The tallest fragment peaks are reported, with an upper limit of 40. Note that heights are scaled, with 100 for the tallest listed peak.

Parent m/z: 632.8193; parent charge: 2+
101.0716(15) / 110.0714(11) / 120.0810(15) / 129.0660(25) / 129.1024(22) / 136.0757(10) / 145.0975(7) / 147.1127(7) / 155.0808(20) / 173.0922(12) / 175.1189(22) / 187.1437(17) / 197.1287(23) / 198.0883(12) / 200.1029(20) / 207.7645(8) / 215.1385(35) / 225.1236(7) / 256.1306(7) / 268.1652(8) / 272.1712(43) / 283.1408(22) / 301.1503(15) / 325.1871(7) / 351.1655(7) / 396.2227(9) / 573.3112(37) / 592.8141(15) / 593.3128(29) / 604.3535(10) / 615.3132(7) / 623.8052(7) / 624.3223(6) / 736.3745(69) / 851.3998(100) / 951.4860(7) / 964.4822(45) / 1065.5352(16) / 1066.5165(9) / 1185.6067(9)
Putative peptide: GAATLDYGNNIR
ID confidence: 0.99
Modified residues: none | Formula: C53H85N17O19 | Error: +2.6 ppm | Explained intensity: 67% | Observed mass: 1263.624 Da | Residues whose order the peaks leave open: G1-A2, G8-I11
Peak labels:
101.0716(15) a2 / 110.0714(11) none / 120.0810(15) none / 129.0660(25) b2 / 129.1024(22) none / 136.0757(10) imm(Y) / 145.0975(7) internal-AT-CO / 147.1127(7) none / 155.0808(20) internal-AT-H2O / 173.0922(12) internal-AT / 175.1189(22) y1 / 187.1437(17) internal-TL-CO / 197.1287(23) internal-TL-H2O / 198.0883(12) none / 200.1029(20) b3 / 207.7645(8) none / 215.1385(35) internal-TL / 225.1236(7) none / 256.1306(7) none / 268.1652(8) none / 272.1712(43) none / 283.1408(22) b4-H2O / 301.1503(15) b4 / 325.1871(7) none / 351.1655(7) none / 396.2227(9) b5-H2O / 573.3112(37) y5 / 592.8141(15) none / 593.3128(29) none / 604.3535(10) none / 615.3132(7) none / 623.8052(7) none / 624.3223(6) none / 736.3745(69) y6 / 851.3998(100) y7 / 951.4860(7) none / 964.4822(45) y8 / 1065.5352(16) y9 / 1066.5165(9) none / 1185.6067(9) none

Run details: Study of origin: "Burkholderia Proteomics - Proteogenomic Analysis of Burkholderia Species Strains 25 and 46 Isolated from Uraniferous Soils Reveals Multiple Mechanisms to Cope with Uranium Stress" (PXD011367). The analysed material came from Burkholderia sp. H5.7(2011). The sample: strain: SRS-46; genome: SAMN08567954; material: cells; treatment: uranyl nitrate; dose: 1000 µM uranium; time: 1 day; medium: 4 M medium with 0.04% yeast extract. The enzyme used for digestion was trypsin. Instrument: Q Exactive.